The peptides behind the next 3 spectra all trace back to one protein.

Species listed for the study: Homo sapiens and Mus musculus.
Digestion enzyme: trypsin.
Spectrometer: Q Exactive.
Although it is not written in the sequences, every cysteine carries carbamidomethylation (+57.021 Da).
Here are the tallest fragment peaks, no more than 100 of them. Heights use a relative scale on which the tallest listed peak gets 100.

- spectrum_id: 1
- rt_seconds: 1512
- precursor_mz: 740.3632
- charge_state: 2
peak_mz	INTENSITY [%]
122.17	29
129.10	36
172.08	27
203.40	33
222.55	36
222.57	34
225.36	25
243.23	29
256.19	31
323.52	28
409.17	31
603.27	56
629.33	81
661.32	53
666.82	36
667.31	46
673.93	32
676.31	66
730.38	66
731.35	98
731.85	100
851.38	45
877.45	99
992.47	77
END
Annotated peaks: 129.10 -> y1-H2O; 603.27 -> b6; 629.33 -> y5; 661.32 -> y11++; 667.31 -> b12++; 730.38 -> y6; 731.35 -> precursor-H2O++; 731.85 -> precursor-NH3++; 851.38 -> b8; 877.45 -> y7; 992.47 -> y8
Match: ASSNKDFTPNRDK, confident

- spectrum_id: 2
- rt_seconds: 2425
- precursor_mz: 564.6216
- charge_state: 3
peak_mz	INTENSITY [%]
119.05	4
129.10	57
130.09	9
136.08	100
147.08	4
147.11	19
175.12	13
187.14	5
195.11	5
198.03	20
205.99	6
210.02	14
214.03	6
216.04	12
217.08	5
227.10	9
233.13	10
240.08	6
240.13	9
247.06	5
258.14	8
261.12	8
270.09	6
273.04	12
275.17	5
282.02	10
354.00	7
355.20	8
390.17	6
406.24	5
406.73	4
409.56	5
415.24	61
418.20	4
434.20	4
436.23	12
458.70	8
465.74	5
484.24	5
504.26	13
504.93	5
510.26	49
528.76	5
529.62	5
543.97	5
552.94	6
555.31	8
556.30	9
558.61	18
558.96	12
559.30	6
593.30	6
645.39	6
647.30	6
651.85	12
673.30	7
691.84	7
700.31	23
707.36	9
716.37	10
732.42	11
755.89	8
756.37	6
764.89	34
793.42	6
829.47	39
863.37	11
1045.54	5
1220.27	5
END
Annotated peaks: 129.10 -> y1-H2O; 130.09 -> y1-NH3; 136.08 -> immonium Y; 147.11 -> y1; 217.08 -> int. ES; 227.10 -> int. PE; 233.13 -> a2; 258.14 -> y2-NH3; 261.12 -> b2; 275.17 -> y2; 355.20 -> int. PEK; 390.17 -> b3; 406.24 -> y7-H2O++; 406.73 -> y7-NH3++; 415.24 -> y7++; 484.24 -> int. PEKE; 510.26 -> y13+++; 555.31 -> int. PSEKI; 558.61 -> precursor-H2O+++; 645.39 -> y5; 647.30 -> b5; 651.85 -> y11++; 700.31 -> int. PEKESE; 707.36 -> y12-H2O++; 716.37 -> y12++; 732.42 -> y6; 755.89 -> y13-H2O++; 756.37 -> y13-NH3++; 764.89 -> y13++; 829.47 -> y7; 863.37 -> b7; 1045.54 -> y9
Match: YPEKESEPSEKIQK, confident

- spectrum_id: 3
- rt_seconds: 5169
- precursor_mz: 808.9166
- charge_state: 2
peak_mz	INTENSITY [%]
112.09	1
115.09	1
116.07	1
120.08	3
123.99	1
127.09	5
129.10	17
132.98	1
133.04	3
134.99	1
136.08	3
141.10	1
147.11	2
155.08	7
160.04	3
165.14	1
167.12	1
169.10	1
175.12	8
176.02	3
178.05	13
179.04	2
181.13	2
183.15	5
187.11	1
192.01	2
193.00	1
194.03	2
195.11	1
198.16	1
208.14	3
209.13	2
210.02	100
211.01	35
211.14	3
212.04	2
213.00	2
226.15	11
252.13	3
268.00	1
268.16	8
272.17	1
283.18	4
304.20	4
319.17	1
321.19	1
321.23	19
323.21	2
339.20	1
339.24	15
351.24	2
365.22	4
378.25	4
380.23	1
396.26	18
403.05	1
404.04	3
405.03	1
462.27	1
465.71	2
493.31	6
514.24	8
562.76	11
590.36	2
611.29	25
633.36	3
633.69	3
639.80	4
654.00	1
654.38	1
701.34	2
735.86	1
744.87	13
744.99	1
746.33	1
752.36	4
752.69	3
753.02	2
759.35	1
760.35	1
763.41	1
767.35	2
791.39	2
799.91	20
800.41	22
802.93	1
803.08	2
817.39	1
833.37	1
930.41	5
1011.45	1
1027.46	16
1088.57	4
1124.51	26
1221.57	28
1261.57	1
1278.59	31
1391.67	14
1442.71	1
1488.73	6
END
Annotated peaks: 112.09 -> immonium R-NH3; 120.08 -> immonium F; 127.09 -> int. GP-CO; 133.04 -> immonium C(cam); 136.08 -> immonium Y; 155.08 -> int. GP; 167.12 -> int. PP-CO; 175.12 -> y1; 183.15 -> int. PL-CO; 195.11 -> int. PP; 198.16 -> a2; 208.14 -> b2-H2O; 209.13 -> b2-NH3; 211.14 -> int. PL; 226.15 -> b2; 252.13 -> int. GPP; 268.16 -> int. PLG; 321.23 -> b3-H2O; 339.24 -> b3; 365.22 -> int. PLGP; 378.25 -> b4-H2O; 396.26 -> b4; 462.27 -> int. PLGPP; 465.71 -> y7++; 493.31 -> b5; 514.24 -> y8++; 562.76 -> y9++; 590.36 -> b6; 611.29 -> y10++; 639.80 -> y11++; 735.86 -> y13-H2O++; 744.87 -> y13++; 746.33 -> y5; 799.91 -> precursor-H2O++; 800.41 -> precursor-H2O++ isotope; 833.37 -> y6; 930.41 -> y7; 1027.46 -> y8; 1124.51 -> y9; 1221.57 -> y10; 1261.57 -> y11-NH3; 1278.59 -> y11; 1391.67 -> y12; 1442.71 -> b13; 1488.73 -> y13
Match: KPLGPPPPSYTCFR, confident

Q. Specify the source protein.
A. E3 ubiquitin-protein ligase RBBP6 (RBBP6, Q7Z6E9, Homo sapiens).